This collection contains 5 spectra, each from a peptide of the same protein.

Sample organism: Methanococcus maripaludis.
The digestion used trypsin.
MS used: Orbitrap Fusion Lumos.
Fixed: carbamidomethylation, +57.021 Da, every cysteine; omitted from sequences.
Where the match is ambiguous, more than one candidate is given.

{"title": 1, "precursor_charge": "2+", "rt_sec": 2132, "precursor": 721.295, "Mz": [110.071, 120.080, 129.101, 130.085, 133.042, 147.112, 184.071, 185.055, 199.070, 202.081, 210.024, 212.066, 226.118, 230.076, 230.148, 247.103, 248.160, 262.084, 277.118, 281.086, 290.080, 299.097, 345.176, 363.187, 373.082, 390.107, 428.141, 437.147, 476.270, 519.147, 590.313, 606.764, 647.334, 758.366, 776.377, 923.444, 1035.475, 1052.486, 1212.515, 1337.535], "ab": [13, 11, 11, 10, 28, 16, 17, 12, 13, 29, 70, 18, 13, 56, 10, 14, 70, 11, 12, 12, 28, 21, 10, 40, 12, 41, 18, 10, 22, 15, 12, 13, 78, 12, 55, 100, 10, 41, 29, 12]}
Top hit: NDCEFEGNLDTK (almost certain, 99%)
Fragment ions:
923.444 y8
647.334 y6
248.160 y2
230.076 b2
776.377 y7
1052.486 y9
390.107 b3
363.187 y3
1212.515 y10
202.081 a2
133.042 immonium C(cam)
290.080 int. CE
476.270 y4
212.066 b2-H2O
147.112 y1
519.147 b4
606.764 y10(2+)
277.118 int. EF
590.313 y5
758.366 y7-H2O
373.082 b3-NH3
129.101 y1-H2O
120.080 immonium F
262.084 int. CE-CO
130.085 y1-NH3
345.176 y3-H2O
230.148 y2-H2O
437.147 int. CEF

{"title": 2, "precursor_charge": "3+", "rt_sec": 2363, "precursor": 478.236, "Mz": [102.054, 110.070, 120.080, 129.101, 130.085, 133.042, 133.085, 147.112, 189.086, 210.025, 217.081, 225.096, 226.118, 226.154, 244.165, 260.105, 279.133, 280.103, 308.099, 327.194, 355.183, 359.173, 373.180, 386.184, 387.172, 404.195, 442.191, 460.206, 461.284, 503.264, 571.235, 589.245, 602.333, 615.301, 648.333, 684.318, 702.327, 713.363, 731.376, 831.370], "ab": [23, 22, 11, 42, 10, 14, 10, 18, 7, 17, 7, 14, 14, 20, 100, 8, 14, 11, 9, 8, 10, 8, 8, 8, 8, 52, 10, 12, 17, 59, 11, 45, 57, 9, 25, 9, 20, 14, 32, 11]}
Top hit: DTKDELEVVCPK (almost certain, 99%)
Fragment ions:
244.165 y2
503.264 y4
602.333 y5
404.195 y3
589.245 b5
129.101 y1-H2O
731.376 y6
102.054 immonium E
702.327 b6
226.154 y2-H2O
147.112 y1
133.042 immonium C(cam)
713.363 y6-H2O
460.206 b4
571.235 b5-H2O
831.370 b7
130.085 y1-NH3
442.191 b4-H2O
684.318 b6-H2O
386.184 y3-H2O
359.173 int. VVC
387.172 y3-NH3
260.105 int. VC
217.081 b2
189.086 a2

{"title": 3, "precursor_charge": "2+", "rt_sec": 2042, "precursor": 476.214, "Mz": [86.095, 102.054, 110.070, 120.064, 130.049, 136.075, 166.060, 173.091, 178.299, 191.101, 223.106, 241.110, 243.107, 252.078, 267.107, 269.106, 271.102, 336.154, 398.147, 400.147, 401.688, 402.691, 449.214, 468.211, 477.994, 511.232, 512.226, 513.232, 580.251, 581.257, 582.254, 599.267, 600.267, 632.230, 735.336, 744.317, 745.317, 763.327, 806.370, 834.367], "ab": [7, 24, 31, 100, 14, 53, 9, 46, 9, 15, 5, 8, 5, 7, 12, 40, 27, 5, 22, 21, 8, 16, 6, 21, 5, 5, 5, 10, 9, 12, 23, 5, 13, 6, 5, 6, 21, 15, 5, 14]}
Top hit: MHELSYAT (almost certain, 99%)
Fragment ions:
120.064 y1
136.075 immonium Y
173.091 y2-H2O
269.106 b2
110.070 immonium H
102.054 y1-H2O
398.147 b3
191.101 y2
267.107 int. HE
580.251 b5-H2O
241.110 a2
401.688 y7-H2O(2+)
86.095 immonium L/I
336.154 y3-H2O
511.232 b4

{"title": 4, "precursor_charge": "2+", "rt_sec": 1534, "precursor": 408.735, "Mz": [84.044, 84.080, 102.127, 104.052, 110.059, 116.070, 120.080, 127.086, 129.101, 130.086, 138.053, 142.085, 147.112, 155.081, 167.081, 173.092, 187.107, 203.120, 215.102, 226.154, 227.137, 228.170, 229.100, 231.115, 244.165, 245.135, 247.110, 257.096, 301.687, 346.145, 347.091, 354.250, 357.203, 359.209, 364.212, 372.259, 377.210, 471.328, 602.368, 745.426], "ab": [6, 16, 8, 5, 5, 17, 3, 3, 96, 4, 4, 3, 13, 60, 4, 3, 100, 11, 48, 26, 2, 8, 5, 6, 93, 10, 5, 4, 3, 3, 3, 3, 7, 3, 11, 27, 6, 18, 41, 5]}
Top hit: AE(me)MVKPK (highly likely, 90%)
Fragment ions:
187.107 a2
129.101 y1-H2O
244.165 y2
215.102 b2
602.368 y5
372.259 y3
226.154 y2-H2O
471.328 y4
84.080 immonium K-NH3
147.112 y1
364.212 y6-H2O(2+)
203.120 int. MV-CO
228.170 int. VK
231.115 int. MV
104.052 immonium M
745.426 y6
130.086 y1-NH3
346.145 b3
354.250 y3-H2O
301.687 y5(2+)
359.209 int. MVK
227.137 y2-NH3

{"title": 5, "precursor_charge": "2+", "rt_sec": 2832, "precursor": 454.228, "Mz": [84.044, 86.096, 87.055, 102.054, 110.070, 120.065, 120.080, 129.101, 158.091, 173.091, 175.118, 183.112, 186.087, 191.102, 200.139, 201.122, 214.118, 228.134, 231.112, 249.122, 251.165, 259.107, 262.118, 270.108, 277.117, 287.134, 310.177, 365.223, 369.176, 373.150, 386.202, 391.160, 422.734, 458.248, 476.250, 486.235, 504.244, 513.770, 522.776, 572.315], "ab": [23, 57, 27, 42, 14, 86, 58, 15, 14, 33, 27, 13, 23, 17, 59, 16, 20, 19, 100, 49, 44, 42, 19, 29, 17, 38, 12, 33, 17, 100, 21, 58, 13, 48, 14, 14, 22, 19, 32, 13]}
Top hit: EFNIVNAT (almost certain, 99%)
Fragment ions:
373.150 b3-H2O
120.065 y1
200.139 int. NI-CO
120.080 immonium F
391.160 b3
86.096 immonium L/I
249.122 a2
259.107 b2-H2O
102.054 a1
287.134 y3-H2O
173.091 y2-H2O
87.055 immonium N
84.044 immonium E-H2O
186.087 int. NA
504.244 b4
386.202 y4-H2O
214.118 int. VN
262.118 int. FN
228.134 int. NI
277.117 b2
191.102 y2
476.250 a4
158.091 int. NA-CO
486.235 b4-H2O

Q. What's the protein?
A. Hydrogenase maturation factor HypA (hypA, Q6M0H0).

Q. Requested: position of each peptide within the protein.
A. MHELSYAT (1-8), AEMVKPK (69-75), NDCEFEGNLDTK (79-90), DTKDELEVVCPK (88-99), EFNIVNAT (112-119).

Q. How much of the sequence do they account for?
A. Coverage: 44 of 126 residues, 35%.